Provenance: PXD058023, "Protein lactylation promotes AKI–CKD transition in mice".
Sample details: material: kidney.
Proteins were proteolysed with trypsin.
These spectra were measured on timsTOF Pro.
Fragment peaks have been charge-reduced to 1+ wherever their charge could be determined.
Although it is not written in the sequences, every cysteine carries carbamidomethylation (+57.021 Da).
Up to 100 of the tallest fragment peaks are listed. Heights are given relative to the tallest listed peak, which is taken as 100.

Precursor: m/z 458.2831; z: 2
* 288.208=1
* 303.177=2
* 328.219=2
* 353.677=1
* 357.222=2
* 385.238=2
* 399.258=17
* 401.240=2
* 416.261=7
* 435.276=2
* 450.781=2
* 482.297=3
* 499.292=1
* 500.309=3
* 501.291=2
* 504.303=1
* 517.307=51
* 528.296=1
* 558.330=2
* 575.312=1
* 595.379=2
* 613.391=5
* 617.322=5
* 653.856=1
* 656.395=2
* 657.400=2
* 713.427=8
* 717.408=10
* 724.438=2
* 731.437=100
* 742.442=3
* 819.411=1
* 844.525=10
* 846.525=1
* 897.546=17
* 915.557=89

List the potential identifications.
ALK[hydroxyisobutyryl]TLQR
How sure: 0.90
Next best: none

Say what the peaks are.
y2 = 303.177; y3 = 416.261; y4 = 517.307; y5 = 731.437; y6 = 844.525; b3 = 399.258; b4 = 500.309; b5 = 613.391; y4-H2O = 499.292; y5-H2O = 713.427; y5-H2O(2+) = 357.222; b4-H2O = 482.297; b5-H2O = 595.379; precursor = 915.557; int LK[hydroxyisobutyryl] = 328.219

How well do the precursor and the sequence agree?
The calculated m/z is 458.2847, so the error is -3.6 ppm.